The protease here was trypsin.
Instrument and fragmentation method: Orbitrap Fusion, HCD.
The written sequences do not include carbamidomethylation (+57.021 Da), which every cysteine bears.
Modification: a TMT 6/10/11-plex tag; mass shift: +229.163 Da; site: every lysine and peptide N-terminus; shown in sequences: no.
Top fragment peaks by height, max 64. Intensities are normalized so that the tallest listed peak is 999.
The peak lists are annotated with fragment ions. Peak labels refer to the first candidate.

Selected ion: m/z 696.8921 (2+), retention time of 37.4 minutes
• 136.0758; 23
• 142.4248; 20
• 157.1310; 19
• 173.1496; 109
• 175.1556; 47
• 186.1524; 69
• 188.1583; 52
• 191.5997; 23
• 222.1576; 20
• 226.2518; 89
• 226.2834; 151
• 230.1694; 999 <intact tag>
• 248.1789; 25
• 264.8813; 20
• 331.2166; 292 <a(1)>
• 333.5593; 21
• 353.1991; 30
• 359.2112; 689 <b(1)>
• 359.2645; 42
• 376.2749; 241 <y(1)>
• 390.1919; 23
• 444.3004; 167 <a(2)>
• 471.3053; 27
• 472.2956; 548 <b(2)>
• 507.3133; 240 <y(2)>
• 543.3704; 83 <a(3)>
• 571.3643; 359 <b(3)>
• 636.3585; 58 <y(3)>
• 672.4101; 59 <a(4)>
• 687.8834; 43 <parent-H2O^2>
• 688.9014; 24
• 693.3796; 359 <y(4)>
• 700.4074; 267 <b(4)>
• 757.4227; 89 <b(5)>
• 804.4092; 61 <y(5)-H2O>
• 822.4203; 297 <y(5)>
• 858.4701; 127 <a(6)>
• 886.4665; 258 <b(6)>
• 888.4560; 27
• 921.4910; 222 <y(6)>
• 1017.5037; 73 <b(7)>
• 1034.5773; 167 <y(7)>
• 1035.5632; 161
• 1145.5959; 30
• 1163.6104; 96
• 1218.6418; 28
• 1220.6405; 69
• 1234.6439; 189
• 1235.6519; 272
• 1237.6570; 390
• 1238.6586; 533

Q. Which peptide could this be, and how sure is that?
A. ELVEGEMK
Estimated probability: 0.99
Other possibilities: n/a